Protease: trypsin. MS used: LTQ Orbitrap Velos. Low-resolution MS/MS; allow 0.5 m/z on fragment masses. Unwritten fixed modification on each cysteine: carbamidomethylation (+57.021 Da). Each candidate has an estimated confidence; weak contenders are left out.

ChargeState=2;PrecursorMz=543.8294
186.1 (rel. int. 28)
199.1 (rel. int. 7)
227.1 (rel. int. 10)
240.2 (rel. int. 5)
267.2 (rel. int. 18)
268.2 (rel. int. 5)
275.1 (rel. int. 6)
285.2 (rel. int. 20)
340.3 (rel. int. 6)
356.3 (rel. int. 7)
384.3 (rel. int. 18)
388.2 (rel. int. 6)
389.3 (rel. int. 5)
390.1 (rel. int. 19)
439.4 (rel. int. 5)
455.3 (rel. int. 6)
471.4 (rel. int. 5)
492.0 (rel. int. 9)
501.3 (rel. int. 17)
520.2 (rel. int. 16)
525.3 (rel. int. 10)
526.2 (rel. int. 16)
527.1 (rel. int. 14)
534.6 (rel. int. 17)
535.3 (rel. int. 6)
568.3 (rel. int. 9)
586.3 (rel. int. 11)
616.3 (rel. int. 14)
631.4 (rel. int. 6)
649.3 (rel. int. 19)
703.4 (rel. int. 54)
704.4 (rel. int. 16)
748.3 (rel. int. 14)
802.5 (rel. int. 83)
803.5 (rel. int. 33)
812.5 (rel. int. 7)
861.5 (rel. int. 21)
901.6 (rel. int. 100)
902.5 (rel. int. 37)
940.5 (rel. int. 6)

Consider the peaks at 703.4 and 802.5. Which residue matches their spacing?
The two peaks differ by 99.1; this matches valine (V), residue mass 99.1.

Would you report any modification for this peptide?
No, nothing to report.

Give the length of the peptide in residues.
It contains 11 residues.

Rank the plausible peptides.
  GKVVSDLLGAK, probability 0.99

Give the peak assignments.
y3 = 275.1, y4 = 388.2, y5 = 501.3, y6 = 616.3, y7 = 703.4, y8 = 802.5, y9 = 901.6, b2 = 186.1, b3 = 285.2, b4 = 384.3, b5 = 471.4, b6 = 586.3, b8 = 812.5, b10 = 940.5, b3-H2O = 267.2, b6-H2O = 568.3, a4 = 356.3, precursor-H2O(2+) = 534.6, y7+i = 704.4, y8+i = 803.5, y9+i = 902.5

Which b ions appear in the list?
b2, b3, b4, b5, b6, b8 and b10.

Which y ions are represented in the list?
y3, y4, y5, y6, y7, y8 and y9.